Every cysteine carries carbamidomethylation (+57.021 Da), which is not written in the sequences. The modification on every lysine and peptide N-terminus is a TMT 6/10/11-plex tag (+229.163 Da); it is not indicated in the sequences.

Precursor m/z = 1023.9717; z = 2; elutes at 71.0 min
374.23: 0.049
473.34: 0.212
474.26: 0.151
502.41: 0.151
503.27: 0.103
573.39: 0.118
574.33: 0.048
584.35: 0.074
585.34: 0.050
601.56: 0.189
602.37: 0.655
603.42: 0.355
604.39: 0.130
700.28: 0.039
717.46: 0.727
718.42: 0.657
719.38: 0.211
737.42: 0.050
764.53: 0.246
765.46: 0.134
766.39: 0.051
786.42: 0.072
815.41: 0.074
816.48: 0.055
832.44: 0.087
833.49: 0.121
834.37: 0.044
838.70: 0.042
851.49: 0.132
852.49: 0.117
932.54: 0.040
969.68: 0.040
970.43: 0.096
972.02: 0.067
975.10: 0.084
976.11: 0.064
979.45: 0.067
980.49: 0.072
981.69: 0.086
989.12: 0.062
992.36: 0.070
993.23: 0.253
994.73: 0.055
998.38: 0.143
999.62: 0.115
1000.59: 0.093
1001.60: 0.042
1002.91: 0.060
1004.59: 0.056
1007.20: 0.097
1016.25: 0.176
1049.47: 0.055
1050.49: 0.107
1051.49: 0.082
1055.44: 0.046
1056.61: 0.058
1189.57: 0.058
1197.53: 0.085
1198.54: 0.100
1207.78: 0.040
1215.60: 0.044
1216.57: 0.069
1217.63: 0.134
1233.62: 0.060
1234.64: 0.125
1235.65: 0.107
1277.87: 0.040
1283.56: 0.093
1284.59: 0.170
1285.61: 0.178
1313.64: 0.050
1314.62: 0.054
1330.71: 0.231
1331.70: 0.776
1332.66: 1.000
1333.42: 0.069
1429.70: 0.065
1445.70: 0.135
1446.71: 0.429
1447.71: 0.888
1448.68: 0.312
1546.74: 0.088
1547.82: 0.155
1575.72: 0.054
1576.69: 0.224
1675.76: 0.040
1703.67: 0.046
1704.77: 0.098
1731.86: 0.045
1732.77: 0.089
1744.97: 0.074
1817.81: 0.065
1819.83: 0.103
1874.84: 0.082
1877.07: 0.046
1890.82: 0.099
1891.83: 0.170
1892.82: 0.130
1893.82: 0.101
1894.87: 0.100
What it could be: {"SGQVYSFGCN(deam)DEGALGR": "almost certain, 99%"}
PTMs: deamidation on N10
Explained intensity: 30%
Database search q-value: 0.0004
Protein: Regulator of chromosome condensation (RCC1, P18754)
Location: 85-101
Taxon: Homo sapiens
Residues the ladder does not order: S1-G2, G8-C9, G13-R17
Annotation: y5 473.34 | y6 602.37 | y7 717.46 | y8 832.44 | y10 1049.47 | y12 1283.56 | y13 1446.71 | b2 374.23 | b3 502.41 | b4 601.56 | b5 764.53 | b6 851.49 | b9 1215.60 | b10 1330.71 | b11 1445.70 | y8-NH3 815.41 | y13-NH3 1429.70 | b6-H2O 833.49 | b7-H2O 980.49 | b7-NH3 981.69 | b10-NH3 1313.64 | a4 573.39 | a12 1546.74 | b5 13C 765.46 | b6-H2O 13C 834.37

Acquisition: The sample was sourced from Homo sapiens. Conditions of this sample: run type: fraction series; strain: Jurkat; material: cells; health: T-cell acute lymphoblastic leukemia cell line; time: 4 hours; tmt channels: vehicle (DMSO) x3, ALV1 1 µM, ALV2 1 µM; fraction: 11. The peptides come from proteins digested with trypsin. Spectra were acquired by CID fragmentation; the instrument was Orbitrap Fusion Lumos. The fragment scans are low resolution (about ±0.5 m/z).